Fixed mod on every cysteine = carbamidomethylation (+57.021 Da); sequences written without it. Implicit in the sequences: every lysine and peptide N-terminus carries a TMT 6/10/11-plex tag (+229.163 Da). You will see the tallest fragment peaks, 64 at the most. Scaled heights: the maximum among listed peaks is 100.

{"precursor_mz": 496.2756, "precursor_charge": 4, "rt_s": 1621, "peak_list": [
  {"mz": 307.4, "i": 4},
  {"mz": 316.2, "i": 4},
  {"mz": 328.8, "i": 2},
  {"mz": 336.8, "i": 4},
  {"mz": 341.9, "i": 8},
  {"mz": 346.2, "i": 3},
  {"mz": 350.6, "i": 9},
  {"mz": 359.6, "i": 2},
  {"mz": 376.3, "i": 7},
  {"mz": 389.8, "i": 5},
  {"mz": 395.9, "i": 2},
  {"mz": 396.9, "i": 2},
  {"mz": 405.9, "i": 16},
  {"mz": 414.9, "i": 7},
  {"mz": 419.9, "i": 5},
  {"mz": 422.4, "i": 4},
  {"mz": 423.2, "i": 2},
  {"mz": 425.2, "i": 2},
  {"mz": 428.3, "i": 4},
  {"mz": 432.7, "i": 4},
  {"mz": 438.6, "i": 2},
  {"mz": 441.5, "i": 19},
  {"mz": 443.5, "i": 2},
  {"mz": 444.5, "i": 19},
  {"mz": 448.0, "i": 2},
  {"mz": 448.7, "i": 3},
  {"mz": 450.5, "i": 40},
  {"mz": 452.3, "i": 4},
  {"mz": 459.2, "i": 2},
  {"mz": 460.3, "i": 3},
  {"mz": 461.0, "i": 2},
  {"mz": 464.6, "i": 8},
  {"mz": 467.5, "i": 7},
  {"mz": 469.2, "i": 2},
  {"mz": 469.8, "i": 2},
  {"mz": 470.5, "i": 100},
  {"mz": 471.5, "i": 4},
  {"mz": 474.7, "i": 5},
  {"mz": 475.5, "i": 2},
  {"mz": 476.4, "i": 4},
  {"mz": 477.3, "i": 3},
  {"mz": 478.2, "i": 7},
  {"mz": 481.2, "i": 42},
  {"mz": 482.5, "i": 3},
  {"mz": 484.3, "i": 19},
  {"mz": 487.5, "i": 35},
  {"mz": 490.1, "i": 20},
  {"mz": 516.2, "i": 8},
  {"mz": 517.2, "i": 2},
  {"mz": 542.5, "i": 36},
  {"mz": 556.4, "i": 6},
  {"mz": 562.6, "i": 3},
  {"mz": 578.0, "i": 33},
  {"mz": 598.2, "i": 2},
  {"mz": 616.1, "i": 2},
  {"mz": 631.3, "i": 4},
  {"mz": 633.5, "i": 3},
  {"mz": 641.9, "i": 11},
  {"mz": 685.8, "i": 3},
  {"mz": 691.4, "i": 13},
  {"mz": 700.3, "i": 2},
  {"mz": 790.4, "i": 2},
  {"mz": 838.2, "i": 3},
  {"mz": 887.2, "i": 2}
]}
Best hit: GATGPSQAVPPVEHHLR
Match confidence: high
Monoisotopic mass: 1981.0696 Da
Cleavages seen: 7 of 16
From protein: Hexosaminidase D (HEXD, Q8WVB3)
Organism: Homo sapiens
Order not fixed by the main ion series: G1-T3, P5-S6, V9-P10, P11-V12, E13-R17
Annotated peaks:
b6²⁺ 350.6
y7²⁺ 444.5
b8²⁺ 450.5
b3 459.2
b4 516.2
b4 iso1 517.2
y9²⁺ or y15³⁺ 542.5
y10²⁺ 578.0
y11²⁺ 641.9
y5 691.4

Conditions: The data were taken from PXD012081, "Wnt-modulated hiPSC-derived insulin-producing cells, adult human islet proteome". Sample organism: Homo sapiens. The sample: run type: fraction series; material: hiPSC-derived pancreatic endocrine cells and adult pancreatic islets (mixed in TMT pool); extract: basic pH reversed-phase peptide fraction. Proteins were cut into peptides with trypsin. Fragment spectra were generated by CID and measured on Orbitrap Fusion. Fragment m/z values are accurate only to about 0.5.